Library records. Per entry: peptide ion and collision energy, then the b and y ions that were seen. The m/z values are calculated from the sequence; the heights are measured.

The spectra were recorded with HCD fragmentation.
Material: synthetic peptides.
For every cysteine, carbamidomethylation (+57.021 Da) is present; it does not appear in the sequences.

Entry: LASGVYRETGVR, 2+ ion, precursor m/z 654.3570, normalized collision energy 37
175.119[1000] y1, 185.128[537] b2, 272.160[57] b3, 274.187[40] y2, 329.182[99] b4, 331.209[78] y3, 359.204[32] y6 2+, 428.250[55] b5
432.257[390] y4, 440.735[44] y7 2+, 490.270[48] y8 2+, 518.780[86] y9 2+, 561.299[309] y5, 562.296[181] y10 2+, 597.815[131] y11 2+, 747.415[111] b7
876.457[115] b8, 880.464[47] y7, 977.505[63] b9, 1034.526[164] b10, 1123.585[14] y10, 1133.595[157] b11

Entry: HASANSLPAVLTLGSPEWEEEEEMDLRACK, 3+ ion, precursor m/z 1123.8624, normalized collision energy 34
147.113[68] y1, 209.103[625] b2, 296.135[98] b3, 307.143[116] y2, 341.169[167] b7 2+, 367.172[96] b4, 378.181[101] y3, 389.696[335] b8 2+
425.214[284] b9 2+, 474.749[408] b10 2+, 481.215[151] b5, 531.291[205] b11 2+, 534.282[203] y4, 568.247[240] b6, 581.814[153] b12 2+, 647.366[727] y5
681.331[1000] b7, 762.393[142] y6, 849.421[528] b9, 862.866[89] y13 2+, 893.433[173] y7, 927.388[57] y14 2+, 948.490[674] b10, 975.914[244] y15 2+
1022.476[215] y8, 1047.941[65] y17 2+, 1061.574[211] b11, 1151.518[240] y9, 1162.621[100] b12, 1275.706[103] b13, 1280.561[175] y10, 1332.727[70] b14
1345.128[92] y23 2+, 1409.604[261] y11, 1419.759[124] b15, 1538.646[216] y12, 1724.725[110] y13, 1950.821[225] y15

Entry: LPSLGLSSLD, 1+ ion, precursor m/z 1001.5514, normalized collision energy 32
211.144[113] b2, 298.176[289] b3, 411.260[112] b4, 468.282[439] b5, 581.366[186] b6, 755.430[197] b8, 868.514[217] b9, 888.467[1000] y9

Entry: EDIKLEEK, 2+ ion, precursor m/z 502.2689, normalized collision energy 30
147.113[458] y1, 245.077[433] b2, 276.155[662] y2, 323.692[98] y5 2+, 358.161[60] b3, 380.234[1000] y6 2+, 405.198[197] y3, 437.748[258] y7 2+
486.256[39] b4, 518.282[782] y4, 599.340[91] b5, 646.377[715] y5, 728.383[262] b6, 759.461[354] y6, 857.425[125] b7, 874.488[104] y7

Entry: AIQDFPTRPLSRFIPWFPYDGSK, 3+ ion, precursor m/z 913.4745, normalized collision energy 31
147.113[319] y1, 185.128[119] b2, 234.145[202] y2, 291.166[1000] y3, 313.187[81] b3, 406.193[273] y4, 428.214[135] b4, 575.282[54] b5
666.309[657] y6, 691.881[119] b12 2+, 765.415[121] b13 2+, 813.378[170] y7, 821.957[245] b14 2+, 905.470[84] y15 2+, 963.523[219] b16 2+, 983.520[152] y16 2+
1037.057[691] b17 2+, 1082.571[83] y18 2+, 1096.510[231] y9, 1156.105[105] y19 2+, 1167.115[149] b19 2+, 1224.629[694] b20 2+, 1253.139[99] b21 2+, 1277.647[129] y21 2+
1296.655[112] b22 2+

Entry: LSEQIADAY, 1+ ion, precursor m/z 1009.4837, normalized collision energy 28
182.081[20] y1, 201.123[79] b2, 253.118[26] y2, 330.166[96] b3, 368.145[22] y3, 439.182[23] y4, 458.225[1000] b4, 552.266[58] y5
571.309[335] b5, 642.346[146] b6, 680.325[36] y6, 757.373[155] b7, 809.368[6] y7, 828.410[111] b8